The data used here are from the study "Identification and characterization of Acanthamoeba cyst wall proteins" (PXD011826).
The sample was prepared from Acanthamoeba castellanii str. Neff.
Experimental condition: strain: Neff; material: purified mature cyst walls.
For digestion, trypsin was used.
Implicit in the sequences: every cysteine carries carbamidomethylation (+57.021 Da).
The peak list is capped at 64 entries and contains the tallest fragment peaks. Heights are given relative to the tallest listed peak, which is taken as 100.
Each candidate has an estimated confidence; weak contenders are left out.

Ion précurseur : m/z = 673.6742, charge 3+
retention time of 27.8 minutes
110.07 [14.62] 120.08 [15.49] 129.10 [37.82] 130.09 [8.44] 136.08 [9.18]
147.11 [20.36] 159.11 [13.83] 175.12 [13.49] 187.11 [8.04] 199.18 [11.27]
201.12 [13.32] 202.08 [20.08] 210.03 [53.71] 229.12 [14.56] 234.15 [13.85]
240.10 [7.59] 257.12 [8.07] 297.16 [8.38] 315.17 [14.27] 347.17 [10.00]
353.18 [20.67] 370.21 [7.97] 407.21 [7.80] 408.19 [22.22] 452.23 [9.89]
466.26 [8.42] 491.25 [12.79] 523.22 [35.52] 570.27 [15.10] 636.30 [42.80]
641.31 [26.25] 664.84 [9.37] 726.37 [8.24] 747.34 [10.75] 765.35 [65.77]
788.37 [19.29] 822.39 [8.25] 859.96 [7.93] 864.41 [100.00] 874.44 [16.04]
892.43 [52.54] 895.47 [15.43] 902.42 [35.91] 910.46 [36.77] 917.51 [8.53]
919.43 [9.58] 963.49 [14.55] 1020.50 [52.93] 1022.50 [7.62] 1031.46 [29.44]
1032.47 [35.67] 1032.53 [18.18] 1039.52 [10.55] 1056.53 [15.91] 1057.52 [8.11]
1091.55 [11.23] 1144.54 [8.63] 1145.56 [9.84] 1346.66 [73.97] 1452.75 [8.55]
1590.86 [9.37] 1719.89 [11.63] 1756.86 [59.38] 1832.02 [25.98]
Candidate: QQILQDTTAGVVELDCTK, probability 0.99
Mods: only the fixed ones; Molecular formula: C84H143N23O32S; Mass error: +0.9 ppm; Share of listed intensity explained: 38%; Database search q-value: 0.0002; Protein: Peptidase S8 and S53 subtilisin kexin sedolisin, putative (ACA1_222700, L8GS49); Protein positions: 380-397; Taxon: Acanthamoeba castellanii; Observed mass: 2018.001 Da; Order taken from the database: L4-A9, C16-T17
Peaks accounted for: 147.11 y1, 408.19 y3, 523.22 y4, 636.30 y5, 765.35 y6, 864.41 y7, 963.49 y8, 1020.50 y9, 257.12 b2, 370.21 b3, 1056.53 b10, 129.10 y1-H2O, 130.09 y1-NH3, 747.34 y6-H2O, 240.10 b2-NH3, 353.18 b3-NH3, 466.26 b4-NH3, 910.46 b8-H2O